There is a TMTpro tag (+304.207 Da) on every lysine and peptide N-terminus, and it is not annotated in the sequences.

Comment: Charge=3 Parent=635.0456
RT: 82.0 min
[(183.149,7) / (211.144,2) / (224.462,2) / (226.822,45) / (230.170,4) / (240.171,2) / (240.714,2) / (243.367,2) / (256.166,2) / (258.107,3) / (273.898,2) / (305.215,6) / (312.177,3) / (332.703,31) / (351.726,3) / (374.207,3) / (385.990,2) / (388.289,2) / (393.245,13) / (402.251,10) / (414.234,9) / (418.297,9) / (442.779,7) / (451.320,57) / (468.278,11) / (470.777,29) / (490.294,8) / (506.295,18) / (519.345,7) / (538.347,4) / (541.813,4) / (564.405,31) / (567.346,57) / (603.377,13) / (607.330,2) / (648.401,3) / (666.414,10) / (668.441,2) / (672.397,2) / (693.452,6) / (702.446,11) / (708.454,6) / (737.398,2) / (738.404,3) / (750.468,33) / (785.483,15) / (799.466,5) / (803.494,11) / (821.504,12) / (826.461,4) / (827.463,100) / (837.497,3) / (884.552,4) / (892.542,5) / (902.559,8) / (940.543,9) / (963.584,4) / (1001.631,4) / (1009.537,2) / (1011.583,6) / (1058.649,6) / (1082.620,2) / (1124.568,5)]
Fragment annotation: 451.320 is y1 +K; 564.405 is y2 +L; 693.452 is y3 +E; 750.468 is y4 +G; 821.504 is y5 +A; 892.542 is y6 +A; 963.584 is y7 +A; 468.278 is b1 +Y; 567.346 is b2 +V; 827.463 is b4 +PY; 940.543 is b5 +I; 1011.583 is b6 +A; 1082.620 is b7 +A; 803.494 is y5-H2O; 402.251 is y5-H2O 2+; 1058.649 is y8-H2O; 799.466 is a4; 256.166 is IAA internal; 258.107 is AGE internal; 374.207 is PYI internal; 305.215 is tag ion
Match: YVPYIAAAGELK (99%)
Elemental formula: C78[13C]14H145N15[15N]4O23
Error: +2.0 ppm
Matched intensity: 55%
Taxon: Bdellovibrio bacteriovorus
Measured neutral mass: 1902.115 Da
Peptide ends: one end was not made by the enzyme

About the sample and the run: Peptides were produced with trypsin as the protease. MS used: Orbitrap Fusion Lumos.